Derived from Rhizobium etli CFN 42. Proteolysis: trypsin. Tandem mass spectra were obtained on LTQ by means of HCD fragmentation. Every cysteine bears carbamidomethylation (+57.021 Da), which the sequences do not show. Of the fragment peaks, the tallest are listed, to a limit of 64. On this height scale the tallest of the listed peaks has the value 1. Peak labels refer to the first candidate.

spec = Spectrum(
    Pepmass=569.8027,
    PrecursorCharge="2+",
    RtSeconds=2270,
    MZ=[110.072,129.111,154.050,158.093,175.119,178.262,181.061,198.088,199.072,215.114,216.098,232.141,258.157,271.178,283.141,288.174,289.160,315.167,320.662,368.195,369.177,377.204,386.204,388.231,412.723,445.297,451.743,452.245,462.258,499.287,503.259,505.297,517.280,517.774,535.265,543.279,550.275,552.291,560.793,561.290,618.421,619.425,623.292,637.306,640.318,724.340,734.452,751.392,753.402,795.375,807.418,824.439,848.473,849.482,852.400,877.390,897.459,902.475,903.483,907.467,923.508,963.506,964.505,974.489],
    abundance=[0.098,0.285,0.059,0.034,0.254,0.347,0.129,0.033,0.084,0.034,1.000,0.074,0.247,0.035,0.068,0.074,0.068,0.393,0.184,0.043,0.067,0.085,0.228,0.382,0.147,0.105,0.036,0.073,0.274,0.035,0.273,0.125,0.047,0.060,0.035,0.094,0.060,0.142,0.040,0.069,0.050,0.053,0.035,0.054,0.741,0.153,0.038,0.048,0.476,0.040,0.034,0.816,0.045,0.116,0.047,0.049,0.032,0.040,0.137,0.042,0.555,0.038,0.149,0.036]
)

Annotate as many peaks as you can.
175.119: y_1 +R, 232.141: y_2 +G, 388.231: y_4 +GV, 503.259: y_5 +D, 640.318: y_6 +H, 320.662: y_6 2+, 753.402: y_7 +L, 377.204: y_7 2+, 824.439: y_8 +A, 412.723: y_8 2+, 923.508: y_9 +V, 462.258: y_9 2+, 216.098: b_2 +SQ, 315.167: b_3 +V, 386.204: b_4 +A, 499.287: b_5 +L, 907.467: b_9, 158.093: y_1-NH3, 215.114: y_2-NH3, 623.292: y_6-NH3, 807.418: y_8-NH3, 517.280: y_10-H2O 2+, 517.774: y_10-NH3 2+, 198.088: b_2-H2O, 199.072: b_2-NH3, 368.195: b_4-H2O, 369.177: b_4-NH3, 560.793: parent-H2O 2+, 561.290: parent-NH3 2+, 110.072: H immonium

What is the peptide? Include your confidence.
{"SQVALHDGVGR": "secure"}

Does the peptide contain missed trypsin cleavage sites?
No site was missed.

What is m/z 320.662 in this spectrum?
Peak at m/z 320.662, assigned y_6 2+: the last 6 residues (HDGVGR), charge 2+.

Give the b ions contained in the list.
b2, b3, b4, b5 and b9.